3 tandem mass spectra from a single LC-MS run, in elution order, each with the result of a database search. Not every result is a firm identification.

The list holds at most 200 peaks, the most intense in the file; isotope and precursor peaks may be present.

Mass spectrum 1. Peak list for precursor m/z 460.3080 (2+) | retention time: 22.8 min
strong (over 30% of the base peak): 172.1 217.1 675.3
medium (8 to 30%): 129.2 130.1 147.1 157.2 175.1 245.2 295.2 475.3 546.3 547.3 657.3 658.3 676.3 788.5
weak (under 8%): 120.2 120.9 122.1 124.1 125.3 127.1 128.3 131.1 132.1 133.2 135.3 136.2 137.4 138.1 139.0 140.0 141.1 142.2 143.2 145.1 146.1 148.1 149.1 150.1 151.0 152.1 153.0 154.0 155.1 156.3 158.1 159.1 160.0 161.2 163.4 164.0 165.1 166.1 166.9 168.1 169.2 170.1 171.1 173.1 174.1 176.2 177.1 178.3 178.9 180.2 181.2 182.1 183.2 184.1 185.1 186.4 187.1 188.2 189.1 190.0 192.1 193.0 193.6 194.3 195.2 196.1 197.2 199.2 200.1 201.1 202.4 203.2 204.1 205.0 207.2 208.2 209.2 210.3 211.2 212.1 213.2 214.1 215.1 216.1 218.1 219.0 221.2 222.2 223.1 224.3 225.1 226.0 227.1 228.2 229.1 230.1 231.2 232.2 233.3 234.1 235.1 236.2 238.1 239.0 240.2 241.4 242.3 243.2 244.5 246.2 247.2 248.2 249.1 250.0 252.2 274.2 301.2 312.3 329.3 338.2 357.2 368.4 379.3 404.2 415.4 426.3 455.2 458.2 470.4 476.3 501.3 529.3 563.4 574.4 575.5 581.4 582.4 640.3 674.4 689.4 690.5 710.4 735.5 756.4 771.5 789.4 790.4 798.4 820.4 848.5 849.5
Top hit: AIHKLPIK
Match probability: 80%
What each peak is:
y1-H2O	129.2
y1-NH3	130.1
y1	147.1
a2	157.2
y2-NH3	243.2
y3	357.2
y4	470.4
b5-NH3	546.3
b5-NH3 13C	547.3
b5	563.4
y5-NH3	581.4
y6	735.5

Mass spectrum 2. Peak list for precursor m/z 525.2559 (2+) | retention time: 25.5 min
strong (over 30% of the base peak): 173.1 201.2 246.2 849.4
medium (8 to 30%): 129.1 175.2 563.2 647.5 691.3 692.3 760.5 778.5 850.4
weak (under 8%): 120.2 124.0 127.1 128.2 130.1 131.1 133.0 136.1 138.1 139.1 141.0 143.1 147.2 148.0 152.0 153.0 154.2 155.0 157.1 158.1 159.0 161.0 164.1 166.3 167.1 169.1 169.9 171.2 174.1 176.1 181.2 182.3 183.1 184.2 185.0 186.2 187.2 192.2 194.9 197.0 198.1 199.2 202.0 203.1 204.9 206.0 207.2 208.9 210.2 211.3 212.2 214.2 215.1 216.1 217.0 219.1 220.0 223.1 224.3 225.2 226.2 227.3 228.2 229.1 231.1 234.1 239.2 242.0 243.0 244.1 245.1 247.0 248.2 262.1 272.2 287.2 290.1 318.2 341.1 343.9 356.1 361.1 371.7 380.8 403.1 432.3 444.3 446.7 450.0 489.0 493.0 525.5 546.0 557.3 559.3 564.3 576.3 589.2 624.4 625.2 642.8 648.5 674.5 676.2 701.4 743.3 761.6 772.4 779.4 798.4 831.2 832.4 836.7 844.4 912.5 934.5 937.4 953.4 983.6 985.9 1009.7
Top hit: TVASQMADAR
Match probability: 99%
Mods: none
Elemental formula: C41H72N14O16S
Error: +0.1 ppm
Share of listed intensity explained: 59%
Source protein: DNA topoisomerase 1 (topA, A0R5D9)
Residues the ladder does not order: T1-V2, A7-D8
What each peak is:
y1-H2O	157.1
a2	173.1
y1	175.2
b2	201.2
a3	244.1
y2	246.2
b3	272.2
y4	432.3
y5	563.2
y5 13C	564.3
y6	691.3
y7-H2O	760.5
y7-H2O 13C	761.6
y7	778.5
y7 13C	779.4
y8	849.4
y8 13C	850.4

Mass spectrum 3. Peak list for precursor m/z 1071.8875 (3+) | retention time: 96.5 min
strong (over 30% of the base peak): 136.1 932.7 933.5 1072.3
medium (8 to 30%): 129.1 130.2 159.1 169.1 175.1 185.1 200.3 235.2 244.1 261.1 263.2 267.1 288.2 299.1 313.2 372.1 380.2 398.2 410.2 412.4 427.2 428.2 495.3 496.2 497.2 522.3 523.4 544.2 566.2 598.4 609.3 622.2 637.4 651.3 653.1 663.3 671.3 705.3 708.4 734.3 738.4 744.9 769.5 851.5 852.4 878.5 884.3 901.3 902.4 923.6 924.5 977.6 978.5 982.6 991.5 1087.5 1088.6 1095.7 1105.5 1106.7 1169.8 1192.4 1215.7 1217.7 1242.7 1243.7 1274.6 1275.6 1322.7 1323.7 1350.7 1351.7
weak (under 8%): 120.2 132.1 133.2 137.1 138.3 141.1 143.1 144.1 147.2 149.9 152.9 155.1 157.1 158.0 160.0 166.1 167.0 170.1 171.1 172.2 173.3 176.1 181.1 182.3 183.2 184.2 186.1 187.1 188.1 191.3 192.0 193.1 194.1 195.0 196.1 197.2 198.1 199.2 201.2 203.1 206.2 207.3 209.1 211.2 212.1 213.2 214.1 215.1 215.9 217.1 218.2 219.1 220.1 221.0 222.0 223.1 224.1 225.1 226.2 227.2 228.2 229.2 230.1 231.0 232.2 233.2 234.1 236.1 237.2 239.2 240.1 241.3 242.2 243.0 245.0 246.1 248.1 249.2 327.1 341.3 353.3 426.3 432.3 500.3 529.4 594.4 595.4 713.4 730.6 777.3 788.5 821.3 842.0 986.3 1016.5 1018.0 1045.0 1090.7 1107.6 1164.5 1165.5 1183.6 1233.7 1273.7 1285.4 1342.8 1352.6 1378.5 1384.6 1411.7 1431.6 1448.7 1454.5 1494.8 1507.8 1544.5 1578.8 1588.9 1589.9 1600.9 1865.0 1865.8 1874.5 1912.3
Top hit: WGQGAFDDFKVVPPGTGIVHQVNIEYLAR
Match probability: 99%
Mods: none
Elemental formula: C149H221N39O41
Error: -0.0 ppm
Share of listed intensity explained: 26%
Source protein: Aconitate hydratase A (acnA, A0QX20)
Residues the ladder does not order: W1-G2, G4-A5, F6-F9, K10-V12, P14-T16, G17-V19, N23-I24, Y26-L27
What each peak is:
immonium F	120.2
immonium Y	136.1
y1-H2O	157.1
immonium W	159.1
y1	175.1
b2-H2O	226.2
y2-H2O	228.2
y2-NH3	229.2
b2	244.1
y2	246.1
y3-H2O	341.3
b3	372.1
b5	500.3
y4	522.3
y17+++ or y10++	622.2
y5	651.3
b16++	852.4
y7	878.5
y16++	884.3
y17++	932.7
y8	977.6
y9-NH3	1088.6
y20++	1095.7
y9	1105.5
y9 13C	1106.7
y10	1242.7
a12	1322.7
y11-H2O	1323.7
b12	1350.7

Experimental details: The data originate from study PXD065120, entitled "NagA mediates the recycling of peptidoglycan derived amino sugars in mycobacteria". Sample species: Mycolicibacterium smegmatis. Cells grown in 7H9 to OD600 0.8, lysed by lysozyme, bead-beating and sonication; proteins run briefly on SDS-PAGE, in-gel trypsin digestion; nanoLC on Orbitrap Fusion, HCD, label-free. Experimental condition: material: whole cells; medium: Middlebrook 7H9; time: mid-exponential phase (OD600 0.8); genotype: wild type. Proteins were proteolysed with trypsin. Data were collected on Orbitrap Fusion. Fragment tolerance: 0.5 m/z.